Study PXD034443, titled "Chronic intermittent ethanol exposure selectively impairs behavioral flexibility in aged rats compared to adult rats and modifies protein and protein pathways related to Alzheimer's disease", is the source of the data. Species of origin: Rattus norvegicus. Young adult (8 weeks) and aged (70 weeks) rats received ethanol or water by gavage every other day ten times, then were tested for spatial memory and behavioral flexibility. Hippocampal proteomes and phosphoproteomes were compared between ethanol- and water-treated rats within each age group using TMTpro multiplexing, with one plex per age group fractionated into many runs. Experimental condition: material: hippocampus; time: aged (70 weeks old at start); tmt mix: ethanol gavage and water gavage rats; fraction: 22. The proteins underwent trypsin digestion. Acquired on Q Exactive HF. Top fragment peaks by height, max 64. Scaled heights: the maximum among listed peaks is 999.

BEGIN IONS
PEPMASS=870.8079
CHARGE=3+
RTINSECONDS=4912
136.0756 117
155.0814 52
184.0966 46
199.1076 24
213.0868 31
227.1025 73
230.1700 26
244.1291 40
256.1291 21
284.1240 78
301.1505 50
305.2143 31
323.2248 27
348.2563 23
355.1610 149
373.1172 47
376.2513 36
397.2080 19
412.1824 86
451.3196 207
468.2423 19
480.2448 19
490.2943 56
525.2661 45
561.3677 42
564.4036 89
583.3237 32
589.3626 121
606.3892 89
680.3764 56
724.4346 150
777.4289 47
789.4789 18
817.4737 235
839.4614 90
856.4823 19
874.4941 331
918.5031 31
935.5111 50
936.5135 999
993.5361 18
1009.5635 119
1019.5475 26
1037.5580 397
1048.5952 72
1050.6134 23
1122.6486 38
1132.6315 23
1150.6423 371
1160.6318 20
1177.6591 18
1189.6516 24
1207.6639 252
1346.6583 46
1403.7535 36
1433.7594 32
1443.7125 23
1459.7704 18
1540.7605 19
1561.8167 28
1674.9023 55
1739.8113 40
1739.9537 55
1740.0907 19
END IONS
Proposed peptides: {"(+304.21)-ANVK(+100.02)GYLGPEQLPDC(+57.02)LK(+304.21)": "90%"}
Modified residues: a TMTpro tag on the N-terminus, succinylation on K4, carbamidomethylation on C15 and a TMTpro tag on K17
Formula: C104[13C]14H190N24[15N]4O35S
Mass error: -0.1 ppm
Share of listed intensity explained: 84%
Cleavages seen: 15 of 16
Neutral mass: 2609.402 Da
Identified fragments:
- Imm-Y, 136.0756
- GP internal, 155.0814
- PE-CO internal, 199.1076
- PD internal, 213.0868
- PE internal, 227.1025
- GPE internal, 284.1240
- cleaved tag, 305.2143
- a1, 348.2563
- PEQ internal, 355.1610
- PDC(+57.02) internal, 373.1172
- b1, 376.2513
- LGPE internal, 397.2080
- GPEQ internal, 412.1824
- y1, 451.3196
- PEQL internal, 468.2423
- b2, 490.2943
- a3, 561.3677
- y2, 564.4036
- b3, 589.3626
- y3, 724.4346
- a4, 789.4789
- b4, 817.4737
- y4, 839.4614
- b5-H2O, 856.4823
- b5, 874.4941
- y5-H2O, 918.5031
- y5, 936.5135
- a6, 1009.5635
- b6-H2O, 1019.5475
- b6, 1037.5580
- a7, 1122.6486
- b7-H2O, 1132.6315
- b7, 1150.6423
- y7-NH3, 1160.6318
- y7, 1177.6591
- b8-H2O, 1189.6516
- b8, 1207.6639
- y9, 1403.7535
- b10, 1433.7594
- b11, 1561.8167
- b12, 1674.9023